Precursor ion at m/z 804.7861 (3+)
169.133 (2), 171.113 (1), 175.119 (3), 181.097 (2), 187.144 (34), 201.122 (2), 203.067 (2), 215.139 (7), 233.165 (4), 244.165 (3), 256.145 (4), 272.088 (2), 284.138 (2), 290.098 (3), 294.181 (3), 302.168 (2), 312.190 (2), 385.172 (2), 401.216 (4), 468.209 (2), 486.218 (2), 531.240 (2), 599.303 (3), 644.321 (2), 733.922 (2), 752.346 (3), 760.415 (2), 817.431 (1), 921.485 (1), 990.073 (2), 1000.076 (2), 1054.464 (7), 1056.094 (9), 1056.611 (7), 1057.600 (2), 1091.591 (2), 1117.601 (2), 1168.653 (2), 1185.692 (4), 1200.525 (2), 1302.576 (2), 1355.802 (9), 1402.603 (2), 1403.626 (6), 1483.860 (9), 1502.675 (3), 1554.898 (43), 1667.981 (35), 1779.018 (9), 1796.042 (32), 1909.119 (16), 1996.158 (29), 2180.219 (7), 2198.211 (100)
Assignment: TISDSLQIAQGILSTLTIRPER
Match confidence: confident, 99%
Close rivals: none
Modifications: none
Monoisotopic mass: 2411.3384 Da
Share of listed intensity explained: 83%
Cleavages seen: 12 of 21
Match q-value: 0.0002
Neutral mass: 2411.336 Da
Residues whose order the peaks leave open: T1-I2, G11-I12, L13-R19, P20-E21
Peak identities: 171.11 int. GI | 175.12 y1+ | 187.14 a2+ | 201.12 int. IS | 203.07 int. SD | 215.14 b2+ | 272.09 int. SDS-H2O | 290.10 int. SDS | 302.17 b3+ | 401.22 y3+ | 486.22 b5-H2O+ | 599.30 b6-H2O+ | 733.92 y13-NH3++ | 990.07 y18-NH3++ | 1056.09 y19++ | 1185.69 y10+ | 1355.80 y12+ | 1483.86 y13+ | 1554.90 y14+ | 1667.98 y15+ | 1779.02 y16-NH3+ | 1796.04 y16+ | 1909.12 y17+ | 1996.16 y18+ | 2180.22 y20-H2O+ | 2198.21 y20+

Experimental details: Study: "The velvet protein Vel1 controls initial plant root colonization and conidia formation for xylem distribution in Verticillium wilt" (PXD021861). Source organism: Verticillium dahliae JR2. The sample: strain: JR2; material: mycelium; medium: potato dextrose medium; time: 72 h growth; extract: GFP-Trap affinity pull-down. Peptides were produced with trypsin as the protease. Recorded on Q Exactive HF. Note that fragments of known charge are reported as if singly charged.